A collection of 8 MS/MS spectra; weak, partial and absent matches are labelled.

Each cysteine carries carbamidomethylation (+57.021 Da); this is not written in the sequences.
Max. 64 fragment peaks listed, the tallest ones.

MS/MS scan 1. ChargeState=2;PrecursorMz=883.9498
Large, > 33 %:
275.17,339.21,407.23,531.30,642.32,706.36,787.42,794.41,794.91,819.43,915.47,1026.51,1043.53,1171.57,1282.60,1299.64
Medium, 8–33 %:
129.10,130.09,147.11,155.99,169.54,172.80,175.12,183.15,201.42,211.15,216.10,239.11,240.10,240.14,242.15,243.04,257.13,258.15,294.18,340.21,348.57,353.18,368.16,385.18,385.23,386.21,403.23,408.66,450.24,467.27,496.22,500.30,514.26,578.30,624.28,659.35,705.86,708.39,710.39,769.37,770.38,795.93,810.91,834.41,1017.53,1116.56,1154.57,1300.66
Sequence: PLQQQ[+0.9840]QQQQQQQQK [0.45] / PLQQ[+0.9840]QQQQQQQQQK [0.20] / PLQQQQ[+0.9840]QQQQQQQK [0.20] / PLQQQQQQQQQQQK via the M+1 peak [0.15]
Protein: AT-rich interactive domain-containing protein 3B (ARID3B, Q8IVW6)
Residues: 3-16
Measured neutral mass: 1765.885 Da
Interpreted peaks under the best match: 147.11 = y1 | 275.17 = y2 | 403.23 = y3 | 531.30 = y4 | 659.35 = y5 | 787.42 = y6 | 915.47 = y7 | 1043.53 = y8 | 211.15 = b2 | 339.21 = b3 | 467.27 = b4 | 129.10 = y1-H2O | 130.09 = y1-NH3 | 258.15 = y2-NH3 | 386.21 = y3-NH3 | 514.26 = y4-NH3 | 642.32 = y5-NH3 | 770.38 = y6-NH3 | 1026.51 = y8-NH3 | 1154.57 = y9-NH3 | 450.24 = b4-NH3 | 578.30 = b5-H2O | 706.36 = b6-H2O | 834.41 = b7-H2O | 183.15 = a2 | 242.15 = int(LQ) | 257.13 = int(QQ) | 385.18 = int(QQQ)

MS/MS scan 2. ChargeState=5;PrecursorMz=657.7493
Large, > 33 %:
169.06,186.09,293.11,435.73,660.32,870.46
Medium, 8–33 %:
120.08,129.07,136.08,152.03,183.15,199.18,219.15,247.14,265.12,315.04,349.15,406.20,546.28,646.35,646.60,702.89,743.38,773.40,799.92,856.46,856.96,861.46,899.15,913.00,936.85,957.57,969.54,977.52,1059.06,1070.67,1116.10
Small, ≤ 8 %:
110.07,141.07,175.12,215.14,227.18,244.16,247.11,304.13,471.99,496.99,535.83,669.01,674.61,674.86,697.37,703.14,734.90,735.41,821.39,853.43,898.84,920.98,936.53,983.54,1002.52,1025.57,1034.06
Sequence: GQYELIIQLHEKEQHVQDIIPINSHFR [0.90]
Cleavages seen: 10 of 26
Protein: Inositol polyphosphate 5-phosphatase OCRL (OCRL, Q01968)
Residues: 37-63
Measured neutral mass: 3283.710 Da
Interpreted peaks: 175.12 = y1 | 546.28 = y4 | 660.32 = y5 | 773.40 = y6 | 870.46 = y7 | 435.73 = y7^2 | 983.54 = y8 | 697.37 = y17^3 | 646.35 = y26^5 | 186.09 = b2 | 349.15 = b3 | 853.43 = y7-NH3 | 169.06 = b2-NH3 | 199.18 = int(LI-CO) | 227.18 = int(LI) | 265.12 = int(YE-CO) | 293.11 = int(YE) | 406.20 = int(YEL) | 110.07 = immonium H | 120.08 = immonium F | 136.08 = immonium Y

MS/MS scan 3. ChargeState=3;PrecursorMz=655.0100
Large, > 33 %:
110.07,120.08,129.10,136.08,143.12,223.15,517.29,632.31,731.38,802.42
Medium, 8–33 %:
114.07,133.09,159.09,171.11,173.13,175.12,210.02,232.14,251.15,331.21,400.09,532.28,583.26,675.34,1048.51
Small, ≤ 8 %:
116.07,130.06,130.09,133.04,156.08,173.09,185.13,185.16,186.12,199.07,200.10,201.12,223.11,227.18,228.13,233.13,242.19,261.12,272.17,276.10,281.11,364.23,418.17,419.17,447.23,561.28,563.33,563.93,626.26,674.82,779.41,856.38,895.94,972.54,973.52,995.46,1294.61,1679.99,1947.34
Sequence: LKYVM[+15.9949]QPDGIAVDWVGR [0.99]
Cleavages seen: 11 of 16
Protein: Low-density lipoprotein receptor-related protein 2 (LRP2, P98164)
Residues: 4138-4154
Measured neutral mass: 1962.008 Da
Interpreted peaks: 175.12 = y1 | 232.14 = y2 | 331.21 = y3 | 517.29 = y4 | 632.31 = y5 | 731.38 = y6 | 802.42 = y7 | 972.54 = y9 | 242.19 = b2 | 779.41 = b6 | 1048.51 = b9 | 136.08 = immonium Y | 159.09 = immonium W

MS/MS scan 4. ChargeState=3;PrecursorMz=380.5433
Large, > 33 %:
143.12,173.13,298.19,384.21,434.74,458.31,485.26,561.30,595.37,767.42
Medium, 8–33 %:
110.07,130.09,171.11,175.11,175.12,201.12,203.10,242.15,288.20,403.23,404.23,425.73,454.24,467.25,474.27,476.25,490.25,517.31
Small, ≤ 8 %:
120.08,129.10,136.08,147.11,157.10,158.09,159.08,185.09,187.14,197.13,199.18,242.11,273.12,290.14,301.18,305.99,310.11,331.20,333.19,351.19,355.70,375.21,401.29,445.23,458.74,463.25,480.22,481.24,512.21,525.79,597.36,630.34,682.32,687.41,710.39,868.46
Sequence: AVTTGDHGIIR [0.99]
Cleavages seen: 9 of 10
Protein: Coatomer subunit alpha (COPA, P53621)
Residues: 552-562
Measured neutral mass: 1138.608 Da
Interpreted peaks: 175.12 = y1 | 288.20 = y2 | 401.29 = y3 | 458.31 = y4 | 595.37 = y5 | 298.19 = y5^2 | 710.39 = y6 | 355.70 = y6^2 | 767.42 = y7 | 384.21 = y7^2 | 868.46 = y8 | 434.74 = y8^2 | 485.26 = y9^2 | 171.11 = b2 | 682.32 = b7 | 158.09 = y1-NH3 | 375.21 = y7-H2O^2 | 425.73 = y8-H2O^2 | 476.25 = y9-H2O^2 | 525.79 = y10-H2O^2 | 143.12 = a2 | 159.08 = int(TG) | 173.13 = int(VT-CO) | 175.11 = int(TT-CO) | 185.09 = int(TT-H2O) | 201.12 = int(VT) | 203.10 = int(TT) | 310.11 = int(GDH) | 110.07 = immonium H

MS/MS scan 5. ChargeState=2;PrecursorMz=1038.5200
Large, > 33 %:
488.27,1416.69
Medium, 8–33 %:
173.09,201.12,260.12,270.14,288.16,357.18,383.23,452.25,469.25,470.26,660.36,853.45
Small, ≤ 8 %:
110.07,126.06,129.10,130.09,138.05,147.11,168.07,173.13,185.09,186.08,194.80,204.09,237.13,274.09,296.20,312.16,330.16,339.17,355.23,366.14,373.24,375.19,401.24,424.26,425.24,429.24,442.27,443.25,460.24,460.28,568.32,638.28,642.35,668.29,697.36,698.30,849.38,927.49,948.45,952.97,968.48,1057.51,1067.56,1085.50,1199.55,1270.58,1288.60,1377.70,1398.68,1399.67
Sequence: [+42.0106]-EVKFNWYVDGVEVHNAK [0.99]
Cleavages seen: 8 of 16
Measured neutral mass: 2075.025 Da
Interpreted peaks: 147.11 = y1 | 469.25 = y4 | 568.32 = y5 | 697.36 = y6 | 853.45 = y8 | 968.48 = y9 | 1067.56 = y10 | 1416.69 = y12 | 129.10 = y1-H2O | 130.09 = y1-NH3 | 201.12 = y2-NH3 | 1398.68 = y12-H2O | 1399.67 = y12-NH3 | 110.07 = immonium H

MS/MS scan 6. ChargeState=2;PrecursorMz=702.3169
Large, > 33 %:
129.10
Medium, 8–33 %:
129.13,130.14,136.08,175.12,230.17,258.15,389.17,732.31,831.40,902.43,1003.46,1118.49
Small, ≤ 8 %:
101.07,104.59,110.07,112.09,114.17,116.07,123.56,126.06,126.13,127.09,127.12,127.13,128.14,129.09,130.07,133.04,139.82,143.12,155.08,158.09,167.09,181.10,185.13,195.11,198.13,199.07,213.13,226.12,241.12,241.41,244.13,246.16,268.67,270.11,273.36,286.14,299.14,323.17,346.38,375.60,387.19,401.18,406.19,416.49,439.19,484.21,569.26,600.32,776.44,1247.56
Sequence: [+42.0106]-TAADTAVYYCAR [0.99]
Cleavages seen: 8 of 11
Measured neutral mass: 1402.619 Da
Interpreted peaks: 175.12 = y1 | 246.16 = y2 | 406.19 = y3 | 569.26 = y4 | 831.40 = y6 | 902.43 = y7 | 1118.49 = y9 | 286.14 = b3 | 401.18 = b4 | 158.09 = y1-NH3 | 389.17 = y3-NH3 | 484.21 = b5-H2O | 116.07 = a1 | 258.15 = a3 | 387.19 = int(DTAV) | 112.09 = immonium R-NH3 | 133.04 = immonium C(cam) | 136.08 = immonium Y

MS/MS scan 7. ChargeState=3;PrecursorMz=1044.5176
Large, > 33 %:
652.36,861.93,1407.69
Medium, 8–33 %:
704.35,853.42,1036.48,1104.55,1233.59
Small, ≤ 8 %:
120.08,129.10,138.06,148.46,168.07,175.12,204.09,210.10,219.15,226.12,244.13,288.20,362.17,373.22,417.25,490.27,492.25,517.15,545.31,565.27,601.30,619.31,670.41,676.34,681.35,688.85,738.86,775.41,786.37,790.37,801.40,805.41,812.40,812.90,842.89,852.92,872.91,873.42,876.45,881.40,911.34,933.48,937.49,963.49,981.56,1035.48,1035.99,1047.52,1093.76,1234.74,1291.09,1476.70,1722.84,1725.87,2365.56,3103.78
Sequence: QATYEDFVEGLRVFDKEGNGTVMGAELR [0.90]
Cleavages seen: 15 of 27
Protein: Myosin light chain 1/3, skeletal muscle isoform (MYL1, P05976)
Residues: 126-153
Measured neutral mass: 3130.531 Da
Interpreted peaks: 175.12 = y1 | 288.20 = y2 | 417.25 = y3 | 545.31 = y5 | 676.34 = y6 | 775.41 = y7 | 876.45 = y8 | 933.48 = y9 | 1047.52 = y10 | 1104.55 = y11 | 1233.59 = y12 | 681.35 = y13^2 | 1476.70 = y14 | 738.86 = y14^2 | 812.40 = y15^2 | 1722.84 = y16 | 861.93 = y16^2 | 852.92 = y16-H2O^2 | 853.42 = y16-NH3^2 | 1407.69 = y25-NH3^2 | 244.13 = int(DK) | 362.17 = int(DFV) | 490.27 = int(VFDK) | 120.08 = immonium F | 812.90 = y15^2+i

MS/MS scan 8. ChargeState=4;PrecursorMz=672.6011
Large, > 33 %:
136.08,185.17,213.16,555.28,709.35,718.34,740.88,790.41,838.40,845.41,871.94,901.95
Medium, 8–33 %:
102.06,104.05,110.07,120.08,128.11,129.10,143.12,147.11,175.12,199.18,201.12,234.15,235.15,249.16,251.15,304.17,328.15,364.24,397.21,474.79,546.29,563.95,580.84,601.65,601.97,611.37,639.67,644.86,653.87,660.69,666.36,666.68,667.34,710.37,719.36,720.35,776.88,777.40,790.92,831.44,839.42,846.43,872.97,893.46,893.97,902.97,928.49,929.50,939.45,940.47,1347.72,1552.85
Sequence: [+42.0106]-MGRGTKVILHLKEDQTEYLEER [0.90]
Cleavages seen: 10 of 21
Protein: Heat shock protein HSP 90-alpha (HSP90AA1, P07900)
Residues: 180-201
Measured neutral mass: 2686.375 Da
Interpreted peaks: 175.12 = y1 | 304.17 = y2 | 546.29 = y4 | 709.35 = y5 | 838.40 = y6 | 939.45 = y7 | 720.35 = y11^2 | 776.88 = y12^2 | 845.41 = y13^2 | 563.95 = y13^3 | 901.95 = y14^2 | 601.65 = y14^3 | 893.46 = y14-NH3^2 | 364.24 = int(ILH) | 102.06 = immonium E | 104.05 = immonium M | 110.07 = immonium H | 136.08 = immonium Y

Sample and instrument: Taxon: Homo sapiens. Fragmentation was carried out by HCD.